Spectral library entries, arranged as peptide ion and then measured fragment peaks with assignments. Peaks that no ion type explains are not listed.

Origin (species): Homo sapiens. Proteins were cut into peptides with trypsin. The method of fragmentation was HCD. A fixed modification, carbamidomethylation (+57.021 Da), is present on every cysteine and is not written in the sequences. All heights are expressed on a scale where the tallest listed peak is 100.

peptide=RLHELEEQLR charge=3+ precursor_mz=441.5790
110.072 8 "H immonium"; 112.088 1 "R-NH3 immonium"; 157.109 2 "y1-H2O"; 158.093 3 "y1-NH3"; 175.120 21 "y1"; 195.125 3 "b3-H2O(2+)"; 204.130 27 "b3(2+)"; 215.140 10 "internal EL-CO"; 225.124 4 "internal EL-H2O"; 241.082 2 "internal EE-H2O"
242.198 3 "a2"; 243.135 7 "internal EL"; 259.094 3 "internal EE"; 268.652 95 "b4(2+)"; 270.194 10 "b2"; 271.177 3 "y2-NH3"; 288.204 14 "y2"; 325.194 54 "b5(2+)"; 328.673 3 "y5-H2O(2+)"; 337.682 2 "y5(2+)"
379.257 6 "a3"; 389.243 6 "b3-H2O"; 389.715 40 "b6(2+)"; 394.222 6 "y6(2+)"; 398.252 1 "y3-H2O"; 399.236 5 "y3-NH3"; 407.253 70 "b3"; 416.264 28 "y3"; 435.576 54 "prec-H2O(3+)"; 454.237 12 "b7(2+)"
508.301 4 "a4"; 518.268 11 "b8(2+)"; 528.280 5 "y4-NH3"; 536.296 65 "b4"; 545.306 64 "y4"; 574.809 1 "b9(2+)"; 649.379 10 "b5"; 656.337 13 "y5-H2O"; 674.349 100 "y5"; 769.421 1 "y6-H2O"
778.421 4 "b6"; 787.434 34 "y6"; 898.464 2 "y7-H2O"; 916.479 9 "y7"
Estimated confidence: 0.99

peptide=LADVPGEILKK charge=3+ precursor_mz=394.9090
129.103 80 "y1-H2O"; 130.087 23 "y1-NH3"; 147.113 40 "y1"; 157.134 89 "a2"; 185.129 36 "b2"; 254.150 7 "internal VPG"; 275.208 22 "y2"; 284.125 32 "internal PGE"; 286.140 6 "internal ADV"; 300.157 34 "b3"
371.229 8 "a4"; 388.294 16 "y3"; 397.209 30 "internal PGEI"; 399.223 7 "b4"; 501.378 12 "y4"; 510.294 17 "b10-NH3(2+)"; 630.419 7 "y5"; 638.388 13 "internal PGEILK"; 687.441 31 "y6"; 784.495 100 "y7"
Estimated confidence: 0.99

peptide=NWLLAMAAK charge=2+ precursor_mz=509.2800
129.103 28 "y1-H2O"; 130.087 16 "y1-NH3"; 147.113 21 "y1"; 157.134 38 "internal LA-CO"; 159.092 42 "W immonium"; 185.129 36 "internal LA"; 218.151 15 "y2"; 227.176 5 "internal LL"; 273.135 100 "a2"; 274.120 4 "internal AMA"
283.119 6 "b2-H2O"; 284.104 17 "b2-NH3"; 289.189 22 "y3"; 298.213 13 "internal LLA"; 301.129 24 "b2"; 387.210 10 "internal LAMA"; 414.215 22 "b3"; 420.228 19 "y4"; 491.265 39 "y5"; 604.350 61 "y6"
717.433 79 "y7"
Estimated confidence: 0.99

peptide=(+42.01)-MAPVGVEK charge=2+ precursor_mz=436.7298
102.055 33 "E immonium"; 104.053 51 "M immonium"; 129.102 100 "y1-H2O"; 130.086 36 "y1-NH3"; 141.102 20 "internal AP-CO"; 146.063 77 "a1"; 147.112 66 "y1"; 157.097 7 "internal VG"; 169.097 18 "internal AP"; 169.133 49 "internal PV-CO"
174.058 80 "b1"; 197.128 33 "internal PV"; 245.095 7 "b2"; 254.149 30 "internal PVG"; 258.144 30 "y2-H2O"; 268.165 8 "internal APV"; 276.154 27 "y2"; 314.686 70 "y6(2+)"; 325.187 6 "internal APVG"; 353.217 20 "internal PVGV"
531.312 43 "y5"; 628.365 56 "y6"; 699.399 20 "y7"
Estimated confidence: 0.99

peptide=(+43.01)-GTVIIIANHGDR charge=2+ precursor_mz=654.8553
110.072 41 "H immonium"; 173.128 28 "internal TV-CO"; 175.119 55 "y1"; 184.071 17 "b2-H2O"; 185.129 10 "internal IA"; 185.165 16 "internal VI-CO"; 199.180 10 "internal II-CO"; 201.123 16 "internal TV"; 202.083 43 "b2"; 213.160 11 "internal VI"
227.176 6 "internal II"; 273.155 16 "a3"; 283.141 53 "b3-H2O"; 301.150 98 "b3"; 391.697 11 "y7(2+)"; 414.234 46 "b4"; 436.229 12 "internal IANH"; 448.243 9 "y8(2+)"; 598.266 15 "y5"; 669.306 51 "y6"
782.391 83 "y7"; 895.474 100 "y8"; 1008.557 63 "y9"
Estimated confidence: 0.99